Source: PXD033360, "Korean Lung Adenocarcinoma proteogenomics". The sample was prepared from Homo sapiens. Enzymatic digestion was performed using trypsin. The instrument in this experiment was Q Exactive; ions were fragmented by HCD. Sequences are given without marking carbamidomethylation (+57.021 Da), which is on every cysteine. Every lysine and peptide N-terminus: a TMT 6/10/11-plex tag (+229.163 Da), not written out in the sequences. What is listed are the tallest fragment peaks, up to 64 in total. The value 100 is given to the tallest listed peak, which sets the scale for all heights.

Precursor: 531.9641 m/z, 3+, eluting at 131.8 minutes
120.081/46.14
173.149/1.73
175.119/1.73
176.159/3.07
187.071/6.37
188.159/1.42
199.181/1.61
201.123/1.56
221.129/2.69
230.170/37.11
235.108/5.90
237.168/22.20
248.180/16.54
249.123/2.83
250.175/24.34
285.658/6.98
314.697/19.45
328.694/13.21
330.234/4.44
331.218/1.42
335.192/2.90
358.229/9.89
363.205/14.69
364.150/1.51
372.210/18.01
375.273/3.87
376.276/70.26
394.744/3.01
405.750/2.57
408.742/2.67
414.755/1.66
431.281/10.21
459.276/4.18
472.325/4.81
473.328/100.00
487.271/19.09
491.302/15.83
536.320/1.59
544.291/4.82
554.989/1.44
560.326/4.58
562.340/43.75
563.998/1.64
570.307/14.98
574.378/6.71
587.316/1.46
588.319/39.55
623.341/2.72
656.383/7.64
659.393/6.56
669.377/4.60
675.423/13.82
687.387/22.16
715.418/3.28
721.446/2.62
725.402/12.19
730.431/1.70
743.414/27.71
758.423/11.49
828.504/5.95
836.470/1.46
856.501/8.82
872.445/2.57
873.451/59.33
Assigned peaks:
m/z 120.081: immonium F
m/z 187.071: internal-AD
m/z 201.123: internal-TV
m/z 221.129: internal-FT-CO
m/z 230.170: cleaved tag
m/z 237.168: y2(2+)
m/z 249.123: internal-FT
m/z 330.234: a1
m/z 358.229: b1
m/z 364.150: internal-DFT
m/z 376.276: y1
m/z 459.276: a2
m/z 473.328: y2
m/z 487.271: b2
m/z 560.326: a3
m/z 570.307: b3-H2O
m/z 574.378: y3
m/z 588.319: b3
m/z 659.393: a4
m/z 669.377: b4-H2O
m/z 687.387: b4
m/z 721.446: y4
m/z 730.431: a5
m/z 758.423: b5
m/z 836.470: y5
m/z 873.451: b6
Likeliest peptide: QETVADFTPK [probable, 90%]
Mods: only the fixed ones
Formula: C66[13C]8H118N14[15N]2O22
Matched intensity: 61%
Protein match: Pre-mRNA-processing factor 40 homolog A (PRPF40A, O75400)
Location: 366-375
Organism: Homo sapiens
Observed mass: 1592.870 Da